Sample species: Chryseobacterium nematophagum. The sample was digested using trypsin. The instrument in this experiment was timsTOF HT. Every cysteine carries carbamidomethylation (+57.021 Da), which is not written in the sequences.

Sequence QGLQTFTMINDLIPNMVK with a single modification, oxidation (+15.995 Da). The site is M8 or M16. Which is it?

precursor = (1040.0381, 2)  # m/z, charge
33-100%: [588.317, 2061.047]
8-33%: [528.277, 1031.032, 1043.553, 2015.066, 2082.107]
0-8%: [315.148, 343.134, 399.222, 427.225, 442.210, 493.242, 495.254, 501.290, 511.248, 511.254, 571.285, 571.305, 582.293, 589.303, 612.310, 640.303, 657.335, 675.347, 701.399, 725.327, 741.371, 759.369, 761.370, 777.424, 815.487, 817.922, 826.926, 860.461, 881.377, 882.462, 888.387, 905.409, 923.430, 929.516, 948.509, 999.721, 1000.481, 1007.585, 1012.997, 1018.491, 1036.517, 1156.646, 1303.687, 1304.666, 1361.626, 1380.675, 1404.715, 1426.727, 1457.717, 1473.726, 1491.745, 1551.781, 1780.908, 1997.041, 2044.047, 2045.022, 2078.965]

It is M8, and not M16, that fits y5 at 588.317, y6 at 701.399 and y9 at 1043.553. Site assignment: M8 (QGLQTFTM(+15.99)INDLIPNMVK).

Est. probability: 99%
Fragment matches:
- b4, 427.225
- int. PNMV, 442.210
- b5-NH3, 511.254
- b5, 528.277
- y5-NH3, 571.285
- y5, 588.317
- b6-H2O, 657.335
- b6, 675.347
- y6, 701.399
- b7-NH3, 759.369
- y14-H2O++, 817.922
- y14++, 826.926
- b8-H2O, 905.409
- b8, 923.430
- y8, 929.516
- b9-H2O, 1018.491
- precursor-H2O++, 1031.032
- b9, 1036.517
- y9, 1043.553
- y10, 1156.646
- y11, 1303.687
- b12-NH3, 1361.626
- y12, 1404.715
- b13-H2O, 1473.726
- b13, 1491.745
- y13, 1551.781
- y15, 1780.908